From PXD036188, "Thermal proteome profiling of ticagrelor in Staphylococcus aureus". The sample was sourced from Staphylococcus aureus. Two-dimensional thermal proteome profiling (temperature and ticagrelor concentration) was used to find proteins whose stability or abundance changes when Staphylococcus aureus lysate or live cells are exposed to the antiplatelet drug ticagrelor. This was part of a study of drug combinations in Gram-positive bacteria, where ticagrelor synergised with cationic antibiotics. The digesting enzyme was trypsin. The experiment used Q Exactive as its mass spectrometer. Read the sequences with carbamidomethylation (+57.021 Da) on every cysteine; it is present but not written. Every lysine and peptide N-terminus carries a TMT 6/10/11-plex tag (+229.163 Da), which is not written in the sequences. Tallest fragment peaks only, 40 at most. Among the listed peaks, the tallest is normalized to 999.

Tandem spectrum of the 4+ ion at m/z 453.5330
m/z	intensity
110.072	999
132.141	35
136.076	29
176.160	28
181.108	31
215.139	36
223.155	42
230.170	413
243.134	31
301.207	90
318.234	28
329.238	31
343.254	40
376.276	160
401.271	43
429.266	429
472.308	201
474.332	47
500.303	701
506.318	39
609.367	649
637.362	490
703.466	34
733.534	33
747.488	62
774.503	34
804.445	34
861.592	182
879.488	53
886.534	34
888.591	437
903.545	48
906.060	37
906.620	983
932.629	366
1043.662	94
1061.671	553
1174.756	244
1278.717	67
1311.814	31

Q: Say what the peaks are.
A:
m/z 110.07: imm(H)
m/z 215.14: internal-IE-CO
m/z 230.17: cleaved tag
m/z 243.13: internal-IE
m/z 301.21: b1
m/z 376.28: y1
m/z 401.27: a2
m/z 429.27: b2
m/z 472.31: a3
m/z 500.30: b3
m/z 609.37: a4
m/z 637.36: b4
m/z 733.53: y2
m/z 861.59: y4
m/z 879.49: b6
m/z 906.06: parent++
m/z 932.63: y5
m/z 1043.66: y6-H2O
m/z 1061.67: y6
m/z 1174.76: y7
m/z 1311.81: y8

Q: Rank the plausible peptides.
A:
* AQAHIEAGAKK | almost certain, 99%

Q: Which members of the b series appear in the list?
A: b1, b2, b3, b4 and b6.

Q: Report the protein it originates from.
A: Glyceraldehyde-3-phosphate dehydrogenase (gapA, P0A038), residues 106 to 116; the same sequence is also encoded elsewhere (other genes: 10).

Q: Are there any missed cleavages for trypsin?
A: Total missed: 1 (after K10).